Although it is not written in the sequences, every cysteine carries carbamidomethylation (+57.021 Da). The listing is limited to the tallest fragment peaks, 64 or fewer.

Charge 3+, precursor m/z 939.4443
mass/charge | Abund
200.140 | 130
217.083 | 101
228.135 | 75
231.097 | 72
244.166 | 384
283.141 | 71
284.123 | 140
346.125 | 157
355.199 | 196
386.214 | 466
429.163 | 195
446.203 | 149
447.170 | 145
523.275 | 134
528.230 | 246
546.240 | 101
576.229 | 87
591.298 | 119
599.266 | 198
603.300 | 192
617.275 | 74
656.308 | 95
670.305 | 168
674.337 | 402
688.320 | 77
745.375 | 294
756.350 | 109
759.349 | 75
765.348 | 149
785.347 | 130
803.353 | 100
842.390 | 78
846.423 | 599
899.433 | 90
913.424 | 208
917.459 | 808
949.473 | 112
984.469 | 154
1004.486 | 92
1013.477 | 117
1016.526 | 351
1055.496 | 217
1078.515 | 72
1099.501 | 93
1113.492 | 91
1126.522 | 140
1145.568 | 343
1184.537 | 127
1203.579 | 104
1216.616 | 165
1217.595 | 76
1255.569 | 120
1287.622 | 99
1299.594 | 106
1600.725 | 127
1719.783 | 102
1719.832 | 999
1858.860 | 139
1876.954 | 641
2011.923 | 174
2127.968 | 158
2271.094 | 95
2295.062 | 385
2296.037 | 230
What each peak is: 917.459 [y9]; 846.423 [y8]; 674.337 [y6]; 244.166 [y2]; 1016.526 [y10]; 1145.568 [y11]; 745.375 [y7]; 528.230 [b5-H2O]; 599.266 [b6-H2O]; 355.199 [y3-H2O]; 429.163 [b4-H2O]; 603.300 [y5]; 670.305 [b7-H2O]; 1216.616 [y12]; 346.125 [b3]; 984.469 [b10-H2O]; 765.348 [b15 2+]; 447.170 [b4]; 1600.725 [b16]; 756.350 [b15-H2O 2+]; 1299.594 [b13]; 217.083 [b2]; 546.240 [b5]; 1287.622 [y13]; 2271.094 [y23]; 899.433 [y9-H2O]; 688.320 [b7]; 759.349 [b8]; 617.275 [b6]; 231.097 [internal ET]
Candidate: TDETVAAADKPAETEAAEVATAATEEPK
How sure: secure, 99%
Runners-up: none in contention
Precursor mass error: -4.8 ppm
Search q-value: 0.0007
Source protein: Lupus La protein (BJF96_g3550, A0A2J8FMR1)
Position in protein: 39-66
Species: Verticillium dahliae
Observed mass: 2815.311 Da
Order not fixed by the main ion series: T1-D2, D9-E13, T14-E15, T24-E26, P27-K28

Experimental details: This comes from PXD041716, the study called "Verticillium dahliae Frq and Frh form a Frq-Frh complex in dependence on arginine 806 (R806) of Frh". Organism(s): Verticillium dahliae JR2. Mycelia grown 2 days in simulated xylem medium in light; GFP-trap pull-down; chloroform-methanol extraction; trypsin digestion with RapiGest; StageTip cleanup; LC-MS/MS on Q Exactive HF (HCD); MaxQuant/Perseus label-free analysis. Digestion of the proteins employed trypsin. Data acquired on Q Exactive HF. The peak lists were processed by MaxQuant, which moves fragments of known charge to their 1+ m/z.